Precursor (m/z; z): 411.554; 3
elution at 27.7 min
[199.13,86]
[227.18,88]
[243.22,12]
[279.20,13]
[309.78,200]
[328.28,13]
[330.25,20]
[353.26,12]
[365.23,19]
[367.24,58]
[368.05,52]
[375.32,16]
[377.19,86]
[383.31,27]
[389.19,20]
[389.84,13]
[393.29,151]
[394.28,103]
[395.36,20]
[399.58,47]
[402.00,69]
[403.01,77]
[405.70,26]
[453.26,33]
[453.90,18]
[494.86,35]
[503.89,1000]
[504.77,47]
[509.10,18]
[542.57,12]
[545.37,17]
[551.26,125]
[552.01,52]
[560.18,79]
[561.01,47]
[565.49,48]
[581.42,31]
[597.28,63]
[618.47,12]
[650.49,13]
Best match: ILTGDN[Deamidated]DKVTR
Est. probability: 98%
Mods: deamidation on N6
Formula: C51H89N15O20
Matched intensity: 56%
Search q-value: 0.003
Order not shown by the fragments: G4-N6, D7-R11
Peaks accounted for:
309.78 → y5++
453.26 → y8++
503.89 → y9++
227.18 → b2
551.26 → y10-H2O++
597.28 → b6-H2O
199.13 → a2
405.70 → precursor-H2O+++

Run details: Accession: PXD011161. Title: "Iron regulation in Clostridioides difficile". Sample source (organism): Clostridioides difficile 050-P50-2011. Sample details: material: cells (cytoplasmic proteome); genotype: wild type; treatment: low iron; dose: 0.2 µM iron; time: exponential growth phase; medium: Clostridium difficile minimal medium (CDMM). Proteins were cut into peptides with trypsin. Fragmentation was carried out by CID, with LTQ Orbitrap Elite as the instrument. Expect fragment mass errors of up to 0.5 m/z.